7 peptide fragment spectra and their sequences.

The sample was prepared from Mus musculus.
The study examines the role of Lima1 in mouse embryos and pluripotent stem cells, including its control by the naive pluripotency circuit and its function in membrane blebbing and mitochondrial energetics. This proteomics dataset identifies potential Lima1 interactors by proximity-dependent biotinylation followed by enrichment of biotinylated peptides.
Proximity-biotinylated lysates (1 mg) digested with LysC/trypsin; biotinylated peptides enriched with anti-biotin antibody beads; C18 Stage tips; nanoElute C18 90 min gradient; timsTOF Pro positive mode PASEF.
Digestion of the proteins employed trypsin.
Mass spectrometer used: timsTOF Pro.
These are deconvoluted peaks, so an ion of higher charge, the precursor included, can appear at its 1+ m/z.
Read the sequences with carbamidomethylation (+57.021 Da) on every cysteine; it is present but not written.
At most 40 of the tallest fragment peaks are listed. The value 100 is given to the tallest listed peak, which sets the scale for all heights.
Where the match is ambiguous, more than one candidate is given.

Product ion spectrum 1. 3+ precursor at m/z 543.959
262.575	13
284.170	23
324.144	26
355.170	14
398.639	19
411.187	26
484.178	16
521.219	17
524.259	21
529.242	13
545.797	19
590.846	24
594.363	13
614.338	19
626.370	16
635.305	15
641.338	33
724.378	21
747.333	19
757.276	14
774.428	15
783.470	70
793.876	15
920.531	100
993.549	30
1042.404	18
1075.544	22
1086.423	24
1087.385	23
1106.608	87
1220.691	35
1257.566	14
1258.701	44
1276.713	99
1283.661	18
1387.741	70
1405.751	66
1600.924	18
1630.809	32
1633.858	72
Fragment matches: y_2+ 284.170, y_7+ 783.470, y_8+ 920.531, y_9+ 1106.608, y_11+ 1276.713, y_12+ 1405.751, b_4+ 411.187, y_11-H2O+ 1258.701, y_12-H2O+ 1387.741, int(WH) 324.144
Rank 1: (pyro)-QLEGIWHTSIVVHK
Estimated probability: 99%
Molecular formula: C76H116N20O20
Measured neutral mass: 1628.855 Da

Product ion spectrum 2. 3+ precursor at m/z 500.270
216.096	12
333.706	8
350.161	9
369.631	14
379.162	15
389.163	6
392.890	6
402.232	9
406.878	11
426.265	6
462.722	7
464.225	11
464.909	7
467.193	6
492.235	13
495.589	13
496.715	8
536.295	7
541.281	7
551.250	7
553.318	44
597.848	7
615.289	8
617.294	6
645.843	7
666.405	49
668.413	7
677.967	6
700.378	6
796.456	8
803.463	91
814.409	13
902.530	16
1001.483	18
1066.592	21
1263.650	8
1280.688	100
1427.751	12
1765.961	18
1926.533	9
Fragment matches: y_4+ 553.318, y_5+ 666.405, y_5++ 333.706, y_6+ 803.463, y_6++ 402.232, y_7+ 902.530, y_10+ 1280.688, y_11+ 1427.751, y_4-NH3+ 536.295, y_10-NH3+ 1263.650, int(SQ) 216.096, int(SQY) 379.162
Rank 1: AFSQYVHLQIHR
Estimated probability: 99%
Molecular formula: C69H103N21O17
Measured neutral mass: 1497.788 Da

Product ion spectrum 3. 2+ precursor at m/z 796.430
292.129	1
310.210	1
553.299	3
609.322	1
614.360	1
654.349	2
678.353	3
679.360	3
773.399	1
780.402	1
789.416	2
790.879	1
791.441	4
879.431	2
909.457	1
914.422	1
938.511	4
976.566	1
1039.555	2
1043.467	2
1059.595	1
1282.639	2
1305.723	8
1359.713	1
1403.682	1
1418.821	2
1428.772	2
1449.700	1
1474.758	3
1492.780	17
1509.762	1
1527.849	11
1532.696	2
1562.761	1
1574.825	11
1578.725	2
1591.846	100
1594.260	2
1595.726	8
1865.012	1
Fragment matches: y_6+ 678.353, y_7+ 791.441, y_8+ 938.511, y_9+ 1039.555, y_11+ 1282.639, y_13+ 1492.780, b_3+ 310.210, b_5+ 553.299, b_6+ 654.349, y_6-CH4SO+ 614.360, y_13-CH4SO+ 1428.772, y_13-H2O+ 1474.758, precursor+ 1591.846
Rank 1: VPINETFISM(ox)VIGR
Estimated probability: 90%
Molecular formula: C71H118N18O21S
Measured neutral mass: 1590.845 Da

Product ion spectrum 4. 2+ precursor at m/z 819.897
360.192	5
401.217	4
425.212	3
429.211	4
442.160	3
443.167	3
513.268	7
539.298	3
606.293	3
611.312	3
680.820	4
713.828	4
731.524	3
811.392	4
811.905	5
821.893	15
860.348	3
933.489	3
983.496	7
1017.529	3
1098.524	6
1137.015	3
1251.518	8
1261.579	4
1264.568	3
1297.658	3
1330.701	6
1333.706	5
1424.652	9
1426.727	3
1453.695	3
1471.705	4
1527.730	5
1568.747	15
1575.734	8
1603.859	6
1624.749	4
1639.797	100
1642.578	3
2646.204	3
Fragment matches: y_3+ 425.212, y_8+ 983.496, y_9+ 1098.524, y_10+ 1261.579, y_11+ 1424.652, b_7+ 860.348, b_3-H2O+ 360.192
Rank 1: LTYYDGM(ox)IQLSYR
Estimated probability: 90%
Molecular formula: C74H111N17O23S
Measured neutral mass: 1637.779 Da

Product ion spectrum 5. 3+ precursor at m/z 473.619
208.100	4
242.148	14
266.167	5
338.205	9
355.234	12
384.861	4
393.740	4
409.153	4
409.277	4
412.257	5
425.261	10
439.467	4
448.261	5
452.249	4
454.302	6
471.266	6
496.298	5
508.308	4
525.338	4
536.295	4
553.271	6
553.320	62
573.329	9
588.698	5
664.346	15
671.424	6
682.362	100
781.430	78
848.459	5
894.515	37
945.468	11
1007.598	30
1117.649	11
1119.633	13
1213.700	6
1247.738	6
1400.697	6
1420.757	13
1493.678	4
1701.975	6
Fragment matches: y_3+ 425.261, y_4+ 496.298, y_5+ 553.320, y_6+ 682.362, y_7+ 781.430, y_8+ 894.515, y_9+ 1007.598, b_4+ 412.257, b_5+ 525.338, y_5-NH3+ 536.295, y_6-H2O+ 664.346, y_10-H2O+ 1117.649, b_5-NH3+ 508.308, int(LQ) 242.148, int(LQL) 355.234, int(VLQL) 454.302
Rank 1: AVLQLLVEGALHR
Estimated probability: 99%
Molecular formula: C64H111N19O17
Measured neutral mass: 1417.835 Da

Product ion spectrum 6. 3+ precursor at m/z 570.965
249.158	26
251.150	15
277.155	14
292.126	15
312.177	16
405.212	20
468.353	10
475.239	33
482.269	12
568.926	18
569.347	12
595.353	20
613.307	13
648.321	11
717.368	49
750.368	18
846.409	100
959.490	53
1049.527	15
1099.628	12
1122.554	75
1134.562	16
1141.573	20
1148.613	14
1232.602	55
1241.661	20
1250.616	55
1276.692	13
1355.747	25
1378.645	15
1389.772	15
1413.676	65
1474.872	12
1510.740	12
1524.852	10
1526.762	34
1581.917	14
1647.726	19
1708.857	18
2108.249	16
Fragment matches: y_2+ 312.177, y_3+ 475.239, y_5+ 717.368, y_6+ 846.409, y_7+ 959.490, y_8+ 1122.554, y_9+ 1250.616, y_10+ 1413.676, y_11+ 1526.762, y_9-H2O+ 1232.602, int(IY-CO) 249.158, int(IY) 277.155, int(YQ) 292.126, int(IYQ) 405.212
Rank 1: AIIYQYIEEIYHR
Estimated probability: 99%
Molecular formula: C81H119N19O22
Measured neutral mass: 1709.873 Da

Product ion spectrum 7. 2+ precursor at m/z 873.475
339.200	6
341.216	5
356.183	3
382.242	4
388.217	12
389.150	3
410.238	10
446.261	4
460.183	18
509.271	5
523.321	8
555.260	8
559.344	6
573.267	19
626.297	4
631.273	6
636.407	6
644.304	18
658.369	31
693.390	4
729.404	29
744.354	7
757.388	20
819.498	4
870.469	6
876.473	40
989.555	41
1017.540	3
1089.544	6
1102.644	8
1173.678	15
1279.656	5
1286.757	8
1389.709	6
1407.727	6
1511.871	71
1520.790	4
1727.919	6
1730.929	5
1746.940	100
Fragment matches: y_5+ 658.369, y_6+ 729.404, y_7+ 876.473, y_8+ 989.555, y_9+ 1102.644, y_10+ 1173.678, y_11+ 1286.757, y_14+ 1511.871, b_4+ 389.150, b_5+ 460.183, b_6+ 573.267, b_7+ 644.304, b_8+ 757.388, b_9+ 870.469, b_10+ 1017.540, b_6-CH4SO+ 509.271, b_6-H2O+ 555.260, b_7-H2O+ 626.297, b_8-CH4SO+ 693.390, int(PGAL) 339.200, int(PGALA) 410.238, int(PGALAI) 523.321
Rank 1: M(ox)SPGALAIIFAPCLLR
Estimated probability: 99%
Molecular formula: C79H132N20O20S2
Measured neutral mass: 1744.935 Da